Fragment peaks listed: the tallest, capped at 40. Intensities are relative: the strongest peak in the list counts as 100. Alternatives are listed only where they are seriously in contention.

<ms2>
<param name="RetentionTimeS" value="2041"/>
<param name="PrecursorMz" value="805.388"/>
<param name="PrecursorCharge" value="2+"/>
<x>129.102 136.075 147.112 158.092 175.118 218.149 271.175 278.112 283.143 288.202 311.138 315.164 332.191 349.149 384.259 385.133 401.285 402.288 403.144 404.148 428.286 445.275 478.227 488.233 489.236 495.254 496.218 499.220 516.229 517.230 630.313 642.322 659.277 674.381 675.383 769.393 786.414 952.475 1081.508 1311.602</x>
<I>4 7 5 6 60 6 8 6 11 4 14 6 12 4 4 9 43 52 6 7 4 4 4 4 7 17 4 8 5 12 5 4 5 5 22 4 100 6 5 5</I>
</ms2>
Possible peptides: {"VAQTEEGASYEGIQK": "80%", "VAQTEEGASYEIGQK": "10%"}
These differ by one swap of neighbours.
Precursor neutral mass: 1608.761 Da
Ions assigned, assuming the first:
ion	m/z
y1 +K	147.112
y4 +GIQ	445.275
y9	952.475
y10 +E	1081.508
y12 +TE	1311.602
y1-H2O	129.102
a3	271.175
Y immonium	136.075

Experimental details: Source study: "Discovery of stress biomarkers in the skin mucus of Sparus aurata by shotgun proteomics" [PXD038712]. The sample is from Sparus aurata. Recorded for this sample: material: skin mucus; treatment: hypoxia. Proteins were digested with trypsin. MS instrument: Q Exactive.